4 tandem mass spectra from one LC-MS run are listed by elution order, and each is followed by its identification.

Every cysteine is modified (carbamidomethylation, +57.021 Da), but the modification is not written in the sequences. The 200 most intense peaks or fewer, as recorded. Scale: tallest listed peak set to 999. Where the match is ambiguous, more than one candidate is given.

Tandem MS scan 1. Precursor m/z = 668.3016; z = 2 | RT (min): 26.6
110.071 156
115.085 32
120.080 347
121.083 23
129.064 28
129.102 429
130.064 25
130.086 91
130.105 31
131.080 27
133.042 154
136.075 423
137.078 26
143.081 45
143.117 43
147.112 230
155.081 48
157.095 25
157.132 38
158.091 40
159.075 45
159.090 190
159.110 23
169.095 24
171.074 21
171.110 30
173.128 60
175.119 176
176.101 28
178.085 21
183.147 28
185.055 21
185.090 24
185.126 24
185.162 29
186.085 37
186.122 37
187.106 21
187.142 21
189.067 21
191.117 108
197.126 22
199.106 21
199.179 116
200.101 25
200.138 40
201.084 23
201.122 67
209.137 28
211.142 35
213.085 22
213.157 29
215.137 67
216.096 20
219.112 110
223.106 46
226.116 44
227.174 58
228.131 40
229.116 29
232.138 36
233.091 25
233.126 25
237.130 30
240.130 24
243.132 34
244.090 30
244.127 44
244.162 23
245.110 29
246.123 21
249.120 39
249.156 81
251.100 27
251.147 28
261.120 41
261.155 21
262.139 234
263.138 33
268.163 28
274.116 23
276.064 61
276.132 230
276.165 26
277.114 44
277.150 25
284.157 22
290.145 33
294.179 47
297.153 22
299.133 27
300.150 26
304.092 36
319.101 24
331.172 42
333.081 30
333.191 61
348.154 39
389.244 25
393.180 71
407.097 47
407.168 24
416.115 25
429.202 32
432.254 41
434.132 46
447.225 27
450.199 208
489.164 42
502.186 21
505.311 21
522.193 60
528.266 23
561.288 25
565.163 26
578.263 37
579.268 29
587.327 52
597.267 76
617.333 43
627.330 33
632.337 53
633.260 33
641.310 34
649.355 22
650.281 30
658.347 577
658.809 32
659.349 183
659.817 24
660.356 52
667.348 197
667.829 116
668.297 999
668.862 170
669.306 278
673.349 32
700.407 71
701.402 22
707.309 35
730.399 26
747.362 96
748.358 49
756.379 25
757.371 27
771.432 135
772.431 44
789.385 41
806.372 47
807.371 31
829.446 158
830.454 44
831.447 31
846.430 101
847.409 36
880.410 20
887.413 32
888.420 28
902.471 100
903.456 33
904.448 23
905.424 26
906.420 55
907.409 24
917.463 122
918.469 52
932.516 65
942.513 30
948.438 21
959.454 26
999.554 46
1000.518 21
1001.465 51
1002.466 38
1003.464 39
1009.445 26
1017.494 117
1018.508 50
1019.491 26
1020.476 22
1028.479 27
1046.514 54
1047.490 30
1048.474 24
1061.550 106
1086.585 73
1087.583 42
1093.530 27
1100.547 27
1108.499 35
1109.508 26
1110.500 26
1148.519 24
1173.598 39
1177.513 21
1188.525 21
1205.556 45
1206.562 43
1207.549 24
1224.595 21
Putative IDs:
1) TGCDMLPETVGR	0.99
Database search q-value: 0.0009; Order not shown by the fragments: T1-G2, P7-E8, T9-V10
Labelled peaks: 131.080 = a2+; 133.042 = imm C(cam); 158.091 = y1-NH3+; 159.075 = b2+; 175.119 = y1+; 232.138 = y2+; 319.101 = b3+; 432.254 = y4+; 434.132 = b4+; 658.347 = y6+; 659.349 = y6+ 13C; 660.356 = y6+ 13C2; 668.297 = p++; 771.432 = y7+; 772.431 = y7+ 13C; 902.471 = y8+; 1017.494 = y9+
Probably mixed in: KGQDVVEMNWK (2+, m/z 667.33): 147.112 = y1+; 186.122 = b2+; 333.191 = y2+; 707.309 = y5+; 1001.465 = b9+; 1020.476 = y8+; 1205.556 = y10+

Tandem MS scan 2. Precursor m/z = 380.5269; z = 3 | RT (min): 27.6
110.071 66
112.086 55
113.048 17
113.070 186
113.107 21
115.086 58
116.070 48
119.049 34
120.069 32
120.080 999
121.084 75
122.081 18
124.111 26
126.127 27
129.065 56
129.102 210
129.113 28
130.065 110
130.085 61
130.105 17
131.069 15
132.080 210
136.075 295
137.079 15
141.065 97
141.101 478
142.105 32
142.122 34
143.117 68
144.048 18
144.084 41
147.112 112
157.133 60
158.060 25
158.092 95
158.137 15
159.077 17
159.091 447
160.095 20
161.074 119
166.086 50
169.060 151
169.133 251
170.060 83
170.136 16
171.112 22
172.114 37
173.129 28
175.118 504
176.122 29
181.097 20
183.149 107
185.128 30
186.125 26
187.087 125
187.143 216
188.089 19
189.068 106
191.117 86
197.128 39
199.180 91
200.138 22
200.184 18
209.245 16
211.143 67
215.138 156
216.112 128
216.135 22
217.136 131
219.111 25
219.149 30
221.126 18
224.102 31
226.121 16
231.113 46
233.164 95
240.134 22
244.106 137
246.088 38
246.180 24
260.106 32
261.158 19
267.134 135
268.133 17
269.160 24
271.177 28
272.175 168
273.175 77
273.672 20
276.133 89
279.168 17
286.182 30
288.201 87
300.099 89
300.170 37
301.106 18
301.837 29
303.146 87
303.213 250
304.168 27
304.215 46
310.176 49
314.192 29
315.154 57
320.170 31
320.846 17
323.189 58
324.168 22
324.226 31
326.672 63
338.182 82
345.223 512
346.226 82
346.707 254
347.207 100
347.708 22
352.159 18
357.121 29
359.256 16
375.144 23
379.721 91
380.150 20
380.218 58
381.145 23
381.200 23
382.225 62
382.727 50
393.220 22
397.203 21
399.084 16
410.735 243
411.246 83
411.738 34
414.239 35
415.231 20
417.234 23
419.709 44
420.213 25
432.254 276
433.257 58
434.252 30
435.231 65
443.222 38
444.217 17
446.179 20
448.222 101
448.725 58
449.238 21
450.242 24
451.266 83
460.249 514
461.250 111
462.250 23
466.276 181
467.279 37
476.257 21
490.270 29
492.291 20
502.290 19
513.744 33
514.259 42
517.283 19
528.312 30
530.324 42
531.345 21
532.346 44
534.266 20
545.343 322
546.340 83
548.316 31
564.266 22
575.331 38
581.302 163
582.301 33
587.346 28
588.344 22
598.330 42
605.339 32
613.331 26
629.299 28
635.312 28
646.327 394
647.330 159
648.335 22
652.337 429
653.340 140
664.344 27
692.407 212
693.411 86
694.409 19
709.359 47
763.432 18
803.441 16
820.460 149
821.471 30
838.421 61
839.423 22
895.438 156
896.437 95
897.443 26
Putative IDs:
1) GMIWSNIYR	0.99
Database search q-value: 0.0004; Order not shown by the fragments: G1-M2, S5-N6
Labelled peaks: 112.086 = imm R-NH3; 129.113 = imm R; 136.075 = imm Y; 137.079 = imm Y 13C; 158.092 = y1-NH3+; 159.091 = imm W; 160.095 = imm W 13C; 161.074 = a2+; 175.118 = y1+; 176.122 = y1+ 13C; 189.068 = b2+; 320.170 = y2-H2O+; 326.672 = y5++; 338.182 = y2+; 419.709 = y6++; 420.213 = y6++ 13C; 433.257 = y3-H2O+; 451.266 = y3+; 476.257 = y7++; 635.312 = y5-NH3+; 652.337 = y5+; 653.340 = y5+ 13C; 838.421 = y6+; 839.423 = y6+ 13C

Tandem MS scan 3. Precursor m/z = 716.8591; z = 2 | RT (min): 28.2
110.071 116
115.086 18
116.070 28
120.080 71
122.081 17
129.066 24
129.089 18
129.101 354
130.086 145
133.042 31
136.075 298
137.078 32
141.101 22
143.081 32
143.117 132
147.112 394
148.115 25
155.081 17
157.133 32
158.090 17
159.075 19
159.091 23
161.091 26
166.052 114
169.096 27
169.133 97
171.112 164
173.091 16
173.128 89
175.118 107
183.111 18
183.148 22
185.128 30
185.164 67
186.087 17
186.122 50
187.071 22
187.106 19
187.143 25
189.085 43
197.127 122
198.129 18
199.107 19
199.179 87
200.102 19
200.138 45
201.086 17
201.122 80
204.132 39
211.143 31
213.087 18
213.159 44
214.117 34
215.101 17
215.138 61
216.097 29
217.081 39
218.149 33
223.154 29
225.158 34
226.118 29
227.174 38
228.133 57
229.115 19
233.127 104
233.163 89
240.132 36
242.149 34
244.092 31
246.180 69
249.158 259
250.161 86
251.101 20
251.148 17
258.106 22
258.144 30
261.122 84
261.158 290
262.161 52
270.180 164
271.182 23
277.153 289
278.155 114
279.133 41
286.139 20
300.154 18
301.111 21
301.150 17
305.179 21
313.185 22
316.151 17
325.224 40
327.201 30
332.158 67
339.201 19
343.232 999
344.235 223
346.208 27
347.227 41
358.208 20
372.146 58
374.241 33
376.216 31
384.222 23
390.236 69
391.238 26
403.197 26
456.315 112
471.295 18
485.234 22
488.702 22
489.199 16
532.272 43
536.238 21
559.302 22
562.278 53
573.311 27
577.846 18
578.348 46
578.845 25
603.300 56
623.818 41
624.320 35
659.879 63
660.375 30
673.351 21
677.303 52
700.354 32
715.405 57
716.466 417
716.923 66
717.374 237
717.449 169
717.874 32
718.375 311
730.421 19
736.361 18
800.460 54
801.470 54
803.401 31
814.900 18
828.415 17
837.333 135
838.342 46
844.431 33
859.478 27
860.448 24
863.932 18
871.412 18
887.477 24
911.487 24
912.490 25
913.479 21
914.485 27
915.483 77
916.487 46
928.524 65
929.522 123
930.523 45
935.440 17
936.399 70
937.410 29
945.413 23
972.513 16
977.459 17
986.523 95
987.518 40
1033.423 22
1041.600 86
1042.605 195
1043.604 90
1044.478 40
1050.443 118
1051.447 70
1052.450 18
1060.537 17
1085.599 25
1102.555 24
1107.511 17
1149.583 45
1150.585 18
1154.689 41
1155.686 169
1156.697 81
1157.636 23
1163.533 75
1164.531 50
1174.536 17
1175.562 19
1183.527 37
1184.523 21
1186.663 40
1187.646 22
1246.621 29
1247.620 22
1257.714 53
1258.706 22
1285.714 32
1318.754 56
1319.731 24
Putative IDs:
1) GIVLNVCDGEASAK	0.99
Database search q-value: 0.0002; Order not shown by the fragments: G1-I2, G9-E10
Labelled peaks: 129.101 = y1-H2O+; 130.086 = y1-NH3+; 133.042 = imm C(cam); 143.117 = a2+; 147.112 = y1+; 148.115 = y1+ 13C; 171.112 = b2+; 200.138 = y2-H2O+; 201.122 = y2-NH3+; 218.149 = y2+; 270.180 = b3+; 271.182 = b3+ 13C; 305.179 = y3+; 358.208 = y4-H2O+; 376.216 = y4+; 562.278 = y6+; 677.303 = y7+; 837.333 = y8+; 838.342 = y8+ 13C; 936.399 = y9+; 937.410 = y9+ 13C; 1033.423 = y10-NH3+; 1050.443 = y10+; 1051.447 = y10+ 13C; 1052.450 = y10+ 13C2; 1163.533 = y11+; 1164.531 = y11+ 13C
Probably mixed in: IYILQARPETVK (2+, m/z 715.92): 246.180 = y2+; 277.153 = b2+; 347.227 = y3+; 390.236 = b3+; 800.460 = y7+; 1041.600 = y9+

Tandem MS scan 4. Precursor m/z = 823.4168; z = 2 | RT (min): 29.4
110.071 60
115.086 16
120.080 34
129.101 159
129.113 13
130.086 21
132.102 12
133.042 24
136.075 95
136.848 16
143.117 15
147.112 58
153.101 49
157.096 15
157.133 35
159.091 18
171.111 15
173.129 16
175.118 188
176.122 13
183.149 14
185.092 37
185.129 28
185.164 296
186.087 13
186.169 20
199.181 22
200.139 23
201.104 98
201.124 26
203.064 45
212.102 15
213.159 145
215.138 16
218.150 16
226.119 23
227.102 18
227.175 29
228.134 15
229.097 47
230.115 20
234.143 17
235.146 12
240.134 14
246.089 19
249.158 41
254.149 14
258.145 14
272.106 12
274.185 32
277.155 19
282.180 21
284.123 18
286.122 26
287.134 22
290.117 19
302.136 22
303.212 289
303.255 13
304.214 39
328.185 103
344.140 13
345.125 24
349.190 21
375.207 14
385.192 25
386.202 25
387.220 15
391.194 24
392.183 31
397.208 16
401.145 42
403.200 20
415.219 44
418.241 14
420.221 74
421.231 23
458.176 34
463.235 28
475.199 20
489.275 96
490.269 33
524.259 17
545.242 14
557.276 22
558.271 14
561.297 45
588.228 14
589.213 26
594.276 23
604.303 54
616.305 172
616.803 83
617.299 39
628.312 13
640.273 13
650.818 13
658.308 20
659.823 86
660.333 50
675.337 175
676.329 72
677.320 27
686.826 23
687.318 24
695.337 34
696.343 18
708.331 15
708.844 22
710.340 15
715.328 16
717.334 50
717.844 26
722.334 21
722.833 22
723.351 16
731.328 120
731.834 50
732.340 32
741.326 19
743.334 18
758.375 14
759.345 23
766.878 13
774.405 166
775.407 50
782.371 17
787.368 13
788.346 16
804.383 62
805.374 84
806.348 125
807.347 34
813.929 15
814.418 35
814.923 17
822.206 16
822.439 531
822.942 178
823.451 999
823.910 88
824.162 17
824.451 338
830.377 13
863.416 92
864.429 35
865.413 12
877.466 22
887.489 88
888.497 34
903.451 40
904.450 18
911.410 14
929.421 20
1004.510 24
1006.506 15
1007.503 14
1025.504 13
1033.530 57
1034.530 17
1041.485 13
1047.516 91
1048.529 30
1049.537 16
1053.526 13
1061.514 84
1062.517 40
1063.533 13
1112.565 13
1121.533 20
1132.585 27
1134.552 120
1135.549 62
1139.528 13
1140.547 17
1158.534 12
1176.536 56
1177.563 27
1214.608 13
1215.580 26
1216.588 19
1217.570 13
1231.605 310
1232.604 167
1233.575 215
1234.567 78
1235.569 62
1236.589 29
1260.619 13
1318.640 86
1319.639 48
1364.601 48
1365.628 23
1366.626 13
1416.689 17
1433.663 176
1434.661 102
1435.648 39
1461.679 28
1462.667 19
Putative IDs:
1) LVDSPSCLVADADKR	0.99
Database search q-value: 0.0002; Order not shown by the fragments: L1-V2
Labelled peaks: 129.113 = imm R; 133.042 = imm C(cam); 143.117 = int. VA-CO; 157.096 = int. SP-CO; 171.111 = int. VA; 175.118 = y1+; 176.122 = y1+ 13C; 185.092 = int. SP; 185.164 = a2+; 186.169 = a2+ 13C; 203.064 = int. DS; 213.159 = b2+; 284.123 = int. VDS-H2O; 302.136 = int. VDS; 303.212 = y2+; 304.214 = y2+ 13C; 328.185 = b3+; 387.220 = a4+; 397.208 = b4-H2O+; 415.219 = b4+; 418.241 = y3+; 489.275 = y4+; 524.259 = y9++; 557.276 = int. PSCLV; 604.303 = y5+; 616.305 = y11++; 616.803 = y11++ 13C; 628.312 = int. PSCLVA; 650.818 = y12-H2O++; 658.308 = y6-NH3+; 659.823 = y12++; 675.337 = y6+; 708.331 = y13-H2O++; 717.334 = y13++; 741.326 = b7-H2O+; 774.405 = y7+; 775.407 = y7+ 13C; 887.489 = y8+; 888.497 = y8+ 13C; 1047.516 = y9+; 1134.552 = y10+; 1135.549 = y10+ 13C; 1139.528 = b11-H2O+; 1231.605 = y11+; 1232.604 = y11+ 13C; 1318.640 = y12+; 1319.639 = y12+ 13C; 1433.663 = y13+; 1434.661 = y13+ 13C
Probably mixed in: ALPMGNGTVQDAVTDR (2+, m/z 822.90): 185.129 = b2+; 282.180 = b3+; 391.194 = y3+; 561.297 = y5+; 804.383 = y7+; 903.451 = y8+; 1061.514 = y10+

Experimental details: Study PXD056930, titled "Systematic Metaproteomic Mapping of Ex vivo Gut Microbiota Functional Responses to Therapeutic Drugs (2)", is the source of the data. The sample: organism: human gut metagenome; material: feces (ex vivo cultured gut microbiota). Digest: trypsin. Instrument: Orbitrap Exploris 480, HCD.